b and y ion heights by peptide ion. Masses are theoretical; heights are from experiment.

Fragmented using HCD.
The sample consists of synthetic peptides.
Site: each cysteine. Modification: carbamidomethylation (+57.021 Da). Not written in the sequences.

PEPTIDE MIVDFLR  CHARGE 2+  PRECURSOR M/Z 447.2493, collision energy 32
175.119	14	y1
245.132	18	b2
288.203	2	y2
435.271	42	y3
550.298	28	y4
649.367	100	y5
762.451	19	y6

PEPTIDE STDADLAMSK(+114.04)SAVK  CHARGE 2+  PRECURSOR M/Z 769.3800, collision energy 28
147.113	11	y1
189.087	13	b2
246.181	6	y2
304.114	22	b3
317.218	5	y3
375.151	15	b4
404.250	17	y4
468.253	3	y8^2+
490.178	28	b5
603.262	12	b6
617.827	6	y11^2+
646.388	13	y5
674.299	14	b7
675.340	13	y12^2+
733.420	49	y6
805.340	4	b8
864.461	72	y7
892.372	3	b9
935.498	100	y8
1048.582	39	y9
1163.609	35	y10
1234.646	13	y11
1349.673	12	y12
1391.647	4	b13

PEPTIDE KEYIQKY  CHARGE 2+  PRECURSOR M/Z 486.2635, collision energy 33
182.081	100	y1
258.145	21	b2
310.176	86	y2
421.208	39	b3
422.216	7	y6^2+
438.235	21	y3
534.292	46	b4
551.319	29	y4
662.351	39	b5
714.382	32	y5
790.446	18	b6
843.425	29	y6

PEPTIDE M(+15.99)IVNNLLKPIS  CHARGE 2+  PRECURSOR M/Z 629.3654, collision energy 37
106.050	6	y1
219.134	11	y2
261.127	89	b2
316.187	100	y3
360.195	73	b3
444.282	67	y4
474.238	7	b4
557.366	17	y5
588.281	15	b5
670.450	6	y6
701.365	26	b6
784.493	7	y7
814.449	4	b7
898.536	13	y8
997.604	10	y9

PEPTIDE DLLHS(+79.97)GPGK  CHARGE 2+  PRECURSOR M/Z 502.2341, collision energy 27
147.113	37	y1
204.134	7	y2
229.118	89	b2
301.187	10	y3
331.637	36	y6^2+
342.202	12	b3
358.208	32	y4
388.179	100	y7^2+
444.721	56	y8^2+
479.261	16	b4
525.207	27	y5
646.260	5	b5
662.266	58	y6
857.355	16	b8

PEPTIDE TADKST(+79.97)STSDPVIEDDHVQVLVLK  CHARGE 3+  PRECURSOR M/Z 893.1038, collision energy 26
147.113	25	y1
173.092	10	b2
260.197	42	y2
288.119	13	b3
359.265	14	y3
416.214	28	b4
468.305	15	y8^2+
503.246	13	b5
525.819	22	y9^2+
647.854	12	y11^2+
684.260	10	b6
699.476	10	y6
704.396	33	y12^2+
798.545	20	y7
802.456	100	y14^2+
903.486	27	y16^2+
940.383	17	b17^2+
954.010	36	y17^2+
997.526	52	y18^2+
1053.947	15	b19^2+
1074.399	64	b10
1103.481	34	b20^2+
1131.549	19	y20^2+
1160.023	28	b21^2+
1165.658	24	y10
1209.557	38	b22^2+
1266.099	12	b23^2+
1270.520	13	b12